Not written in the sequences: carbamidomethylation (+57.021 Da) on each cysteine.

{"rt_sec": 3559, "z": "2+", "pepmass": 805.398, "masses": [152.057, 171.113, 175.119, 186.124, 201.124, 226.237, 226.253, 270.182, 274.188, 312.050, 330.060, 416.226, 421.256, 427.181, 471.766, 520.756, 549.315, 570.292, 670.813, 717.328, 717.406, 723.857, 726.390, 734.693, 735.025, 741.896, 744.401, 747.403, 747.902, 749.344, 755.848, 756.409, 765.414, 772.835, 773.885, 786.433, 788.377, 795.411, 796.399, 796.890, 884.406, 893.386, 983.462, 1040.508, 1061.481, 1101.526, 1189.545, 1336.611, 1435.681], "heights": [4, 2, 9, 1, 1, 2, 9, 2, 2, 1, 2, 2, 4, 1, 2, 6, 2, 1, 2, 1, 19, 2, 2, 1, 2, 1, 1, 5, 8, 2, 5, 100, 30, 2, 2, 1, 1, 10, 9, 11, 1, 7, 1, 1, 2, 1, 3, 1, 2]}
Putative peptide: GLVANDRS[+79.9663]PAQFVR
Est. probability: 99%
Elemental formula: C66H109N22O23P | Calculated mass: 1608.7774 Da | Cleavages seen: 9 of 13 | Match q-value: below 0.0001 | Order not shown by the fragments: G1-L2, A4-D6, P9-A10
Peaks accounted for: b2 at 171.113 | y1 at 175.119 | b3 at 270.182 | y2 at 274.188 | y3 at 421.256 | y8-H3PO4^2+ at 471.766 | y8^2+ at 520.756 | y4 at 549.315 | b6 at 570.292 | y11^2+ at 670.813 | y6 at 717.406 | b7 at 726.390 | parent-H3PO4^2+ at 756.409 | y7-H3PO4 at 786.433 | b8-H3PO4 at 795.411 | parent-H2O^2+ at 796.399 | parent-NH3^2+ at 796.890 | y7 at 884.406 | b8 at 893.386 | y8 at 1040.508 | b10 at 1061.481 | b11 at 1189.545 | b12 at 1336.611 | b13 at 1435.681

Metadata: The sample originates from Arabidopsis thaliana. Phosphopeptides enriched by HAMMOC (hydroxy acid-modified metal oxide chromatography); label-free quantification by data-dependent acquisition on a Q Exactive. Experimental condition: strain: Col-0; genotype: wild type; material: shoot; treatment: abscisic acid (ABA); dose: 50 µM; time: 90 min; extract: phosphopeptide enrichment (HAMMOC). Digested with trypsin. Precursors were fragmented using HCD; instrument: Q Exactive.